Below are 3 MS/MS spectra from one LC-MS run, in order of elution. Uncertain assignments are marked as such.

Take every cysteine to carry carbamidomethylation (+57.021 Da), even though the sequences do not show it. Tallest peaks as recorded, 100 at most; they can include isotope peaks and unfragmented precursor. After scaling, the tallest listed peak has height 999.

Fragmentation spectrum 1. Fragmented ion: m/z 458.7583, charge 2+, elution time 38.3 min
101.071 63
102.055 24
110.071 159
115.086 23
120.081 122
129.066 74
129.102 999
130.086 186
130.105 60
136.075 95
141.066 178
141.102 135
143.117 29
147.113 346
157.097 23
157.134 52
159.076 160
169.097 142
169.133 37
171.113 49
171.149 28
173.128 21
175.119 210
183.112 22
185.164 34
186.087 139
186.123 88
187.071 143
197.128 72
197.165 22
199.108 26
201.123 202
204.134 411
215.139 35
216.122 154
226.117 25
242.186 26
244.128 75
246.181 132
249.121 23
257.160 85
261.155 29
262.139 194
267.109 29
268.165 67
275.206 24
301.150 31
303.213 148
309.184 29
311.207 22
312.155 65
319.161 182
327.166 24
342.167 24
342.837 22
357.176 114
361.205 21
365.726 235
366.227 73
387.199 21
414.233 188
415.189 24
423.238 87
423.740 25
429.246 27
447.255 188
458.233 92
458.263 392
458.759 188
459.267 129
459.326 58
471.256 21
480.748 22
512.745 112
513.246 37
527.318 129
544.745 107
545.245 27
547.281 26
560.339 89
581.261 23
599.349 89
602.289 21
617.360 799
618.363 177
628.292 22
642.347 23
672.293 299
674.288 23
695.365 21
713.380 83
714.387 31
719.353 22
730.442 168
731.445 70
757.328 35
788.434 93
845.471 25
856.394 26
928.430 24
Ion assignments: 129.102 [y1-H2O]; 130.086 [y1-NH3]; 130.105 [y1-H2O isotope]; 147.113 [y1]; 159.076 [a2]; 186.123 [y2-H2O]; 187.071 [b2]; 204.134 [y2]; 301.150 [y3-H2O]; 309.184 [y6^2]; 319.161 [y3]; 357.176 [b4]; 365.726 [y7^2]; 366.227 [y7^2 isotope]; 414.233 [y8-H2O^2]; 423.238 [y8^2]; 423.740 [y8^2 isotope]; 429.246 [y4-H2O]; 447.255 [y4]; 458.759 [precursor^2]; 560.339 [y5]; 599.349 [y6-H2O]; 617.360 [y6]; 618.363 [y6 isotope]; 695.365 [b7-H2O]; 713.380 [b7]; 714.387 [b7 isotope]; 730.442 [y7]; 731.445 [y7 isotope]; 845.471 [y8]
Leading candidate: ADIGIKDGK
Confidence: confident

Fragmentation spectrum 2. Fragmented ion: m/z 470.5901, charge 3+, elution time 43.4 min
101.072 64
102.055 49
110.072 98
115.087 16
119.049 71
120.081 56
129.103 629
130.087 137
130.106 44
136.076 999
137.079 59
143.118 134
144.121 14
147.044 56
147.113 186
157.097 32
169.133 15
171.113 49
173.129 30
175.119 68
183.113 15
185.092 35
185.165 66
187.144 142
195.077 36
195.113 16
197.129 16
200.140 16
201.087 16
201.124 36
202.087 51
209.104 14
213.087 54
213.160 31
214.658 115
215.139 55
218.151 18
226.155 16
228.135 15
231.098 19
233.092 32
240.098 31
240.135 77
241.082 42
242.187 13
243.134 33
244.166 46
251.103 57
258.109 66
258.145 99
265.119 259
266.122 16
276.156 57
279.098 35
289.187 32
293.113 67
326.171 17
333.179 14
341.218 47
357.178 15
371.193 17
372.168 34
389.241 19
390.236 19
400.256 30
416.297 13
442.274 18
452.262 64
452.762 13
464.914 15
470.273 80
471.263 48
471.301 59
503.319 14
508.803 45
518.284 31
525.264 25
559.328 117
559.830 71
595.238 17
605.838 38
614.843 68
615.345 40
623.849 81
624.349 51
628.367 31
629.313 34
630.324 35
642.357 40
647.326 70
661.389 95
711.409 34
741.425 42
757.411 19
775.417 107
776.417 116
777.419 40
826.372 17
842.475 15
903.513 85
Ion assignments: 102.055 [imm E]; 129.103 [y1-H2O]; 130.087 [y1-NH3]; 130.106 [y1-H2O isotope]; 136.076 [imm Y]; 137.079 [imm Y isotope]; 147.113 [y1]; 187.144 [TL-CO internal]; 197.129 [TL-H2O internal]; 213.087 [ET-H2O internal]; 215.139 [TL internal]; 231.098 [ET internal]; 242.187 [LK internal]; 243.134 [EI internal]; 258.145 [y2-H2O]; 265.119 [a2]; 266.122 [a2 isotope]; 276.156 [y2]; 293.113 [b2]; 389.241 [y3]; 452.262 [y7^2]; 452.762 [y7^2 isotope]; 464.914 [precursor-NH3^3]; 508.803 [y8^2]; 518.284 [y4]; 559.328 [y9^2]; 559.830 [y9^2 isotope]; 614.843 [y10-H2O^2]; 615.345 [y10-H2O^2 isotope]; 623.849 [y10^2]; 624.349 [y10^2 isotope]; 629.313 [y5-H2O]; 647.326 [y5]; 757.411 [y6-H2O]; 775.417 [y6]; 903.513 [y7]
Leading candidate: YETLKKEEIEK
Confidence: confident

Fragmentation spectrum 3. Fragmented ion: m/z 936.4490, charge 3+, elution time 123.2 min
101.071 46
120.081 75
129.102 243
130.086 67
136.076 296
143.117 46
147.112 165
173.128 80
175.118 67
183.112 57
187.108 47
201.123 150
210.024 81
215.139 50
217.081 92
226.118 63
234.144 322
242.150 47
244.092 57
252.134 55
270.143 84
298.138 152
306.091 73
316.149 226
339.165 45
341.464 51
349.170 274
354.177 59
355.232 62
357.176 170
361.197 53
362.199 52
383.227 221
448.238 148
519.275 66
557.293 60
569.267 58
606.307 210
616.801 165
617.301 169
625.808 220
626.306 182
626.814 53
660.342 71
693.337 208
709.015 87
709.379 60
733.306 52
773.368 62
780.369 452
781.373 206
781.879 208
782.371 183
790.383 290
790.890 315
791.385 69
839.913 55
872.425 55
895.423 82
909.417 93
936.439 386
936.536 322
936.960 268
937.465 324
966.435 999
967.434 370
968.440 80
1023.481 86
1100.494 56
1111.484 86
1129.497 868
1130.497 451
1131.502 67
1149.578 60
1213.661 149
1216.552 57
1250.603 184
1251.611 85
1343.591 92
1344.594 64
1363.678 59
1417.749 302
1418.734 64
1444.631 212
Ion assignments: nothing assigned
Leading candidate: not identified

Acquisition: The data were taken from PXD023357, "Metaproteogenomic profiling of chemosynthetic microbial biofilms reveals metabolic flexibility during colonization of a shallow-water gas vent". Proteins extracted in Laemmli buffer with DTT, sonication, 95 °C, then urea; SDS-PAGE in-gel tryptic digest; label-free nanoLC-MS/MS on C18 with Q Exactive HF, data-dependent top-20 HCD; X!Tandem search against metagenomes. Proteins were subjected to digestion with trypsin.